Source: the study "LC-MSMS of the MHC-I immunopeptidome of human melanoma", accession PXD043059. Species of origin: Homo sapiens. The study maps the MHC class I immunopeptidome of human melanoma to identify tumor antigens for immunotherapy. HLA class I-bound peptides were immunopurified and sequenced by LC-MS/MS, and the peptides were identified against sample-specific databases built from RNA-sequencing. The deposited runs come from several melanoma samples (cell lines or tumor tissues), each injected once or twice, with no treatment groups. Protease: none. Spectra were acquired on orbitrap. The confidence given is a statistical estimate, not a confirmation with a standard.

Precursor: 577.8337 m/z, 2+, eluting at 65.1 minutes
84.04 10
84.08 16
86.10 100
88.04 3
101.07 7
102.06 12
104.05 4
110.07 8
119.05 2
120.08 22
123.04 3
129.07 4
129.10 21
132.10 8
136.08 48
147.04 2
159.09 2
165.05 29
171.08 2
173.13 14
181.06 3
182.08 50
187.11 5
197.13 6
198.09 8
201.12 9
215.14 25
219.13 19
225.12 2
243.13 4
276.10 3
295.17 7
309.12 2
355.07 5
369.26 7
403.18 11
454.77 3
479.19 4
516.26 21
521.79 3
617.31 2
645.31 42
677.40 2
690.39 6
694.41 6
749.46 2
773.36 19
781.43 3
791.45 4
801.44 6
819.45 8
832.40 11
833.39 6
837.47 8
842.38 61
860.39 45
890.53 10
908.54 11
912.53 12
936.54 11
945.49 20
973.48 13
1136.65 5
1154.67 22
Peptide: EIYRKFVSL
ID confidence: 99%
Not ruled out: -
Mods: none; Formula: C55H87N13O14; Theoretical neutral mass: 1153.6495 Da; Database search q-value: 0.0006; From protein: DNA excision repair protein ERCC-6-like (ERCC6L, Q2NKX8); Protein positions: 379-387; Order taken from the database: E1-I2, R4-K5
Peak identities: 84.04 [imm E-H2O]; 84.08 [imm K-NH3]; 86.10 [imm L/I]; 102.06 [a1]; 120.08 [imm F]; 132.10 [y1]; 136.08 [imm Y]; 201.12 [y2-H2O]; 215.14 [a2]; 219.13 [y2]; 225.12 [b2-H2O]; 243.13 [b2]; 690.39 [b5]; 749.46 [y6]; 819.45 [b6-H2O]; 837.47 [b6]; 908.54 [a7]; 912.53 [y7]; 936.54 [b7]